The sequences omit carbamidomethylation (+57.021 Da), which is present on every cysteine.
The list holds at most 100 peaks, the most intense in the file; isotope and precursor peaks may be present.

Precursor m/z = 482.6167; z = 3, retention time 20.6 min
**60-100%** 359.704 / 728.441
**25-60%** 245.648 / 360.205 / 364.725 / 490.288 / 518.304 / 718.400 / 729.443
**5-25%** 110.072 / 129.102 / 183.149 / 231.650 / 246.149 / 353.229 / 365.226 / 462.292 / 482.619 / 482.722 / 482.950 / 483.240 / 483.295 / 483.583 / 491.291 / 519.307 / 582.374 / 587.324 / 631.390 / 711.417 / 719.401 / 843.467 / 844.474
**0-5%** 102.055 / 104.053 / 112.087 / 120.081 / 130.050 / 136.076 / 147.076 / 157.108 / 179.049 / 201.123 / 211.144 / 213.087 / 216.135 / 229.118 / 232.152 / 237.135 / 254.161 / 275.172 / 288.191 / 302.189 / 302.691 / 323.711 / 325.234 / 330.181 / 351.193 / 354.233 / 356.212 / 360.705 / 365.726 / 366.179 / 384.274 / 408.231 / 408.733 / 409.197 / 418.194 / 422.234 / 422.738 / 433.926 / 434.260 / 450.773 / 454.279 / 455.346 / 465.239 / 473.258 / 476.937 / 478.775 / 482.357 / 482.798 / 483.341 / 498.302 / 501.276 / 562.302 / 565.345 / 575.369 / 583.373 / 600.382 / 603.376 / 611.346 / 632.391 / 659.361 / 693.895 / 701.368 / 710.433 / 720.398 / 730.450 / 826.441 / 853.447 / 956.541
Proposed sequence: RPVHIDPISRKQ
Confidence in the match: confident
Next best: none close
Mods: none
Chemical formula: C63H108N22O17
Theoretical neutral mass: 1444.8263 Da
Cleavages seen: 9 of 11
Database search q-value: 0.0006
Source protein: RNA-binding protein 12B (RBM12B, Q8IXT5)
Residues: 351-362
Precursor neutral mass: 1444.828 Da
Residues the ladder does not order: R1-P2, S9-R10
Annotated peaks: 110.072 -> H immonium; 112.087 -> R-NH3 immonium; 130.050 -> y1-NH3; 147.076 -> y1; 183.149 -> int(PI-CO); 201.123 -> int(IS); 211.144 -> int(PI); 213.087 -> int(DP); 229.118 -> int(ID); 237.135 -> b2-NH3; 245.648 -> b4++; 246.149 -> b4++ 13C; 254.161 -> b2; 275.172 -> y2; 302.189 -> b5++; 302.691 -> b5++ 13C; 325.234 -> a3; 351.193 -> b6-NH3++; 353.229 -> b3; 354.233 -> b3 13C; 356.212 -> y6-NH3++; 359.704 -> b6++; 360.205 -> b6++ 13C; 360.705 -> b6++ 13C2; 364.725 -> y6++; 365.226 -> y6++ 13C; 365.726 -> y6++ 13C2; 366.179 -> int(HID); 408.231 -> b7++; 408.733 -> b7++ 13C; 422.234 -> y7++; 422.738 -> y7++ 13C; 454.279 -> int(PISR); 462.292 -> a4; 473.258 -> b4-NH3; 476.937 -> precursor-NH3+++; 478.775 -> y8++; 482.619 -> precursor+++; 482.950 -> precursor+++ 13C; 490.288 -> b4; 491.291 -> b4 13C; 501.276 -> y4-NH3; 518.304 -> y4; 519.307 -> y4 13C; 562.302 -> int(PVHID); 582.374 -> int(PISRK); 583.373 -> int(PISRK) 13C; 603.376 -> b5; 631.390 -> y5; 632.391 -> y5 13C; 701.368 -> b6-NH3; 710.433 -> y6-H2O; 711.417 -> y6-NH3; 718.400 -> b6; 719.401 -> b6 13C; 720.398 -> b6 13C2; 728.441 -> y6; 729.443 -> y6 13C; 730.450 -> y6 13C2; 826.441 -> y7-NH3; 843.467 -> y7; 844.474 -> y7 13C

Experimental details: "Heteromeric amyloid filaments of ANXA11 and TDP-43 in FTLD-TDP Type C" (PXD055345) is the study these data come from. Sample organism: Homo sapiens. Conditions of this sample: material: prefrontal cortex, sarkosyl-insoluble filament extract; clinical group: FTLD-TDP type C; extract: sarkosyl-insoluble, chymotrypsin digest; fraction: 4. The digest was prepared with chymotrypsin. For these measurements the instrument was Q Exactive Plus and fragmentation was done by HCD.